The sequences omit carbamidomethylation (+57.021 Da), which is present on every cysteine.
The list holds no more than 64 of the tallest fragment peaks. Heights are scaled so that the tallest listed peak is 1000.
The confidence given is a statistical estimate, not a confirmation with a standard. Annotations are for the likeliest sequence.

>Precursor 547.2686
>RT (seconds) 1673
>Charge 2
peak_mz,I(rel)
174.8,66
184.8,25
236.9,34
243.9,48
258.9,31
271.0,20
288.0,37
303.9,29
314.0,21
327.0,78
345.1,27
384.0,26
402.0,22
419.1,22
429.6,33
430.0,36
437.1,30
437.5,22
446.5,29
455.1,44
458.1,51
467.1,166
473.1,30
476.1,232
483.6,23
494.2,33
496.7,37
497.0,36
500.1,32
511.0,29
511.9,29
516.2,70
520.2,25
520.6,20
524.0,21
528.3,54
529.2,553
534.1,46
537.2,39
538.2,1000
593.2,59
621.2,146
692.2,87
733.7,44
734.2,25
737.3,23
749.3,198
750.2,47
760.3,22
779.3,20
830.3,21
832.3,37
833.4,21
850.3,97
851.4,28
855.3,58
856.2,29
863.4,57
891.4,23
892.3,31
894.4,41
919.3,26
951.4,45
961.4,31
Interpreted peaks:
ion	m/z
precursor-H2O^2	538.2
y9^2	476.1
y7	749.3
y9-H2O^2	467.1
y5	621.2
y8	850.3
y6	692.2
b4-H2O	327.0
y4-H2O	516.2
y7 13C	750.2
y4	534.1
y9	951.4
b6-H2O	455.1
y8-H2O	832.3
y2	288.0
b6	473.1
y8 13C	851.4
b4	345.1
b10	919.3
b5-H2O	384.0
y3	419.1
Suggested sequence: AATTGASDMLR - 99%
Mods: none | Molecular formula: C43H76N14O17S | Monoisotopic mass: 1092.5234 Da | Mass error: -0.6 ppm | Bonds covered: 9 of 10 | Measured neutral mass: 1092.523 Da | Order not shown by the fragments: none

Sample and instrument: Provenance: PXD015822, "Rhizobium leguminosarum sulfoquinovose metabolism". Sample origin: Rhizobium cf. leguminosarum. The sample was digested using trypsin. Instrument: LTQ Orbitrap Elite; fragmentation: CID. Expect fragment mass errors of up to 0.5 m/z.